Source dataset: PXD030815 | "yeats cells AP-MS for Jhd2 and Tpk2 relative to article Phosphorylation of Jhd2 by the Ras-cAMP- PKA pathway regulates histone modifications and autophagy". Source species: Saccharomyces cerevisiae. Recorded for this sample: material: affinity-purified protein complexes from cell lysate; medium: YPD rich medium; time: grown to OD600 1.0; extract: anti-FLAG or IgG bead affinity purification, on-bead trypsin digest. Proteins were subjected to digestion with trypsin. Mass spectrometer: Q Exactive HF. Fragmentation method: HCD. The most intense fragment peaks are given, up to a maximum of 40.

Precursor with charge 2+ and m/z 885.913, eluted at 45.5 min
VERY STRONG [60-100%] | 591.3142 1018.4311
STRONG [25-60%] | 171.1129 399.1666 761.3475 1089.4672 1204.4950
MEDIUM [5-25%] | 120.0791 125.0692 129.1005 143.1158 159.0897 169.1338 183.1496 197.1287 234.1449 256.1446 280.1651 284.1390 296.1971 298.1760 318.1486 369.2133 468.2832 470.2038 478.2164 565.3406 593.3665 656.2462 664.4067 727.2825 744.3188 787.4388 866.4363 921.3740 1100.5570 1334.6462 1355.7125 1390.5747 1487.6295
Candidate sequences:
#1 VALPWDAPC[Carbamidomethyl]PWDESK | near certain, 99%
Backbone bonds with an ion: 10 of 14
Precursor neutral mass: 1769.811 Da
Residues whose order the peaks leave open: V1-A2, P10-W11, D12-E13, S14-K15
Ions assigned: y2 +SK at 234.14, y4 +DE at 478.22, y6 +PW at 761.35, y7 +C[Carbamidomethyl] at 921.37, y8 +P at 1018.43, y9 +A at 1089.47, y10 +D at 1204.50, y11 +W at 1390.57, y12 +P at 1487.63, y12^2 at 744.32, b2 +VA at 171.11, a2 at 143.12, int. PW-CO at 256.14, int. PW at 284.14, int. PWD at 399.17, int. PWDA at 470.20, int. PC[Carbamidomethyl]PWD at 656.25, int. PWDAPC[Carbamidomethyl] at 727.28, immonium W at 159.09